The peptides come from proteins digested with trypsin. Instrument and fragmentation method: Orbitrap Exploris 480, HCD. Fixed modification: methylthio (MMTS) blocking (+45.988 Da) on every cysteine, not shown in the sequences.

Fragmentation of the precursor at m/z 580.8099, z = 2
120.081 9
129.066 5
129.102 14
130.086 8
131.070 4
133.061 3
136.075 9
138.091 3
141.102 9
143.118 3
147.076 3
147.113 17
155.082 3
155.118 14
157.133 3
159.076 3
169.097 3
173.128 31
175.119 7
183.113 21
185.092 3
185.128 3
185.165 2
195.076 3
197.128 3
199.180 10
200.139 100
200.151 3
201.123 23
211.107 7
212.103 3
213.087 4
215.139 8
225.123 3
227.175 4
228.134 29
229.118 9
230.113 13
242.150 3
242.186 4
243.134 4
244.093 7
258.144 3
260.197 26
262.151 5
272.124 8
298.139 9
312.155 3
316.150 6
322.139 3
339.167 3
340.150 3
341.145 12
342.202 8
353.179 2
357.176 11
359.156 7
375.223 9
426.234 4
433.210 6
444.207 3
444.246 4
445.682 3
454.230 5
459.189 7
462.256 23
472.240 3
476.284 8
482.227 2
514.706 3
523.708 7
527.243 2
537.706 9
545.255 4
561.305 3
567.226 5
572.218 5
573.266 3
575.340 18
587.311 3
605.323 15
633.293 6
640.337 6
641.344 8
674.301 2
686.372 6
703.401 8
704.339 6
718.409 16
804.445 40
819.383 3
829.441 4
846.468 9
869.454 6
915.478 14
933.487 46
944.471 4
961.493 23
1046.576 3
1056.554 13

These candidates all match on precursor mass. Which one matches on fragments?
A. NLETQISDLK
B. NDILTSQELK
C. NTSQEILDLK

(A)
How many b and y ions does each candidate match? 11 for A, 3 for B and 4 for C.

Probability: 0.99
Fragment ions: 147.11 y1, 260.20 y2, 375.22 y3, 462.26 y4, 575.34 y5, 703.40 y6, 804.45 y7, 933.49 y8, 1046.58 y9, 228.13 b2, 357.18 b3, 129.10 y1-H2O, 130.09 y1-NH3, 242.19 y2-H2O, 444.25 y4-H2O, 686.37 y6-NH3, 915.48 y8-H2O, 211.11 b2-NH3, 339.17 b3-H2O, 340.15 b3-NH3, 200.14 a2, 173.13 internal-IS-CO, 183.11 internal-IS-H2O, 201.12 internal-IS, 212.10 internal-TQ-H2O, 215.14 internal-LE-CO, 225.12 internal-LE-H2O, 229.12 internal-DL, 230.11 internal-TQ, 242.15 internal-QI, 243.13 internal-LE, 298.14 internal-ISD-H2O, 316.15 internal-ISD, 341.15 internal-ETQ-H2O, 359.16 internal-ETQ, 444.21 internal-QISD, 472.24 internal-LETQ